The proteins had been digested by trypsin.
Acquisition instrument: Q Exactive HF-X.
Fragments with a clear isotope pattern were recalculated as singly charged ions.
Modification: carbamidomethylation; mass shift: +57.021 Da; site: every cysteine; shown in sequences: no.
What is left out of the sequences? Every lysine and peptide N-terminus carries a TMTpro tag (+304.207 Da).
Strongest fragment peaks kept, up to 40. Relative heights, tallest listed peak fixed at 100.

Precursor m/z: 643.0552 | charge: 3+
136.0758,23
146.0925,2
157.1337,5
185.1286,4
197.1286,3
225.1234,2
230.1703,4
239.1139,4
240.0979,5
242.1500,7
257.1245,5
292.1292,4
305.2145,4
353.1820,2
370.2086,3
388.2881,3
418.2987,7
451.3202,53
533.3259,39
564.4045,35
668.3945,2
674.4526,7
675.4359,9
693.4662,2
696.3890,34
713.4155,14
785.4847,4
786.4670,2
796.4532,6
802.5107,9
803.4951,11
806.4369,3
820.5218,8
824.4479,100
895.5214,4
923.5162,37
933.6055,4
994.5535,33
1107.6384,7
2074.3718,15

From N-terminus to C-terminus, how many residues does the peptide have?
11 residues in total.

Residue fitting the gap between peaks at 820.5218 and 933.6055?
The gap is 113.0837, which matches leucine or isoleucine (L/I), residue mass 113.0841.

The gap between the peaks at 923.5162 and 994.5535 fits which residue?
Observed difference: 71.0373. Matching residue: alanine (A). Residue mass: 71.0371.

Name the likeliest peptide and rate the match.
LDYQVALQQLK, almost certain

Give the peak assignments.
y1 at 451.3202; y2 at 564.4045; y4 at 820.5218; y5 at 933.6055; b1 at 418.2987; b2 at 533.3259; b3 at 696.3890; b4 at 824.4479; b5 at 923.5162; b6 at 994.5535; b7 at 1107.6384; y3-H2O at 674.4526; y3-NH3 at 675.4359; y4-H2O at 802.5107; y4-NH3 at 803.4951; b4-H2O at 806.4369; a3 at 668.3945; a4 at 796.4532; a5 at 895.5214; internal-AL-CO at 157.1337; internal-AL at 185.1286; internal-LQ at 242.1500; internal-QQ at 257.1245; internal-YQ at 292.1292; internal-LQQ at 370.2086; immonium Y at 136.0758; tag ion at 305.2145

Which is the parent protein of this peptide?
ATP synthase subunit b (ATP5PB, A0A9F2KV11), residues 199 to 209.